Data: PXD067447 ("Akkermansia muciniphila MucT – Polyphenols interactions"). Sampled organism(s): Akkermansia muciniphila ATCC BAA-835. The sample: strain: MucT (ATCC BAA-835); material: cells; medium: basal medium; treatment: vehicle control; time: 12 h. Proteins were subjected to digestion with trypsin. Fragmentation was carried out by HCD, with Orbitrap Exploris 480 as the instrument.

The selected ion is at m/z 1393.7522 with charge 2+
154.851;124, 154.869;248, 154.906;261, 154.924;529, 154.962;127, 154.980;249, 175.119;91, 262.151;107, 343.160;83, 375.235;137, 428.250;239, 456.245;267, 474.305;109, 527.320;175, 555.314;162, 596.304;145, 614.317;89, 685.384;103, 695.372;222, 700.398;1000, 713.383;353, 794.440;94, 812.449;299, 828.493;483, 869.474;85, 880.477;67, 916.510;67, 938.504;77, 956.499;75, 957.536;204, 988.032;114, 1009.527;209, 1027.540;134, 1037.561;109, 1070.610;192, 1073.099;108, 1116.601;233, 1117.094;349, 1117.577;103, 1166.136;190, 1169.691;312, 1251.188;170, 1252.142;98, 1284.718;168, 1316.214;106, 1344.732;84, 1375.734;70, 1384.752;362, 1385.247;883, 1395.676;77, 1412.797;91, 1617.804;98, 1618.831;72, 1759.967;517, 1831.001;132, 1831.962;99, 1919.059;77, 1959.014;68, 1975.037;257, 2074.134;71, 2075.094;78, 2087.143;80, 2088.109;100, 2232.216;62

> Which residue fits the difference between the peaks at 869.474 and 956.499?
Peak-to-peak difference 87.025; matches serine (S), residue mass 87.032.

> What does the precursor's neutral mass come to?
The value is 2785.490 Da, the product of (m/z − 1.00728) and 2.

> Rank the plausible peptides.
#1 VGEGIVSAVGSAPSYKDVLEKPEVISR - almost certain, 99%

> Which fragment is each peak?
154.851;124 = none, 154.869;248 = none, 154.906;261 = none, 154.924;529 = none, 154.962;127 = none, 154.980;249 = none, 175.119;91 = y1, 262.151;107 = y2, 343.160;83 = b4, 375.235;137 = y3, 428.250;239 = a5, 456.245;267 = b5, 474.305;109 = y4, 527.320;175 = a6, 555.314;162 = b6, 596.304;145 = none, 614.317;89 = none, 685.384;103 = a8, 695.372;222 = b8-H2O, 700.398;1000 = y6, 713.383;353 = b8, 794.440;94 = b9-H2O, 812.449;299 = b9, 828.493;483 = y7, 869.474;85 = b10, 880.477;67 = y15 2+, 916.510;67 = none, 938.504;77 = b11-H2O, 956.499;75 = b11, 957.536;204 = y8, 988.032;114 = y18 2+, 1009.527;209 = b12-H2O, 1027.540;134 = b12, 1037.561;109 = y19 2+, 1070.610;192 = y9, 1073.099;108 = y20 2+, 1116.601;233 = y21 2+, 1117.094;349 = y21 2+ isotope, 1117.577;103 = none, 1166.136;190 = y22 2+, 1169.691;312 = y10, 1251.188;170 = y24 2+, 1252.142;98 = none, 1284.718;168 = y11, 1316.214;106 = none, 1344.732;84 = none, 1375.734;70 = none, 1384.752;362 = precursor-H2O 2+, 1385.247;883 = precursor-NH3 2+, 1395.676;77 = none, 1412.797;91 = y12, 1617.804;98 = b17, 1618.831;72 = none, 1759.967;517 = y15, 1831.001;132 = y16, 1831.962;99 = none, 1919.059;77 = none, 1959.014;68 = b20, 1975.037;257 = y18, 2074.134;71 = y19, 2075.094;78 = none, 2087.143;80 = none, 2088.109;100 = none, 2232.216;62 = y21

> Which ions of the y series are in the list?
y1, y2, y3, y4, y6, y7, y8, y9, y10, y11, y12, y15, y16, y18, y19, y20, y21, y22 and y24.

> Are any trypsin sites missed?
Missed cleavage count: 1; located after K16.

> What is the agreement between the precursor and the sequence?
The calculated m/z comes out at 1393.7504, for an error of +1.3 ppm.

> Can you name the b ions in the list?
b4, b5, b6, b8, b9, b10, b11, b12, b17 and b20.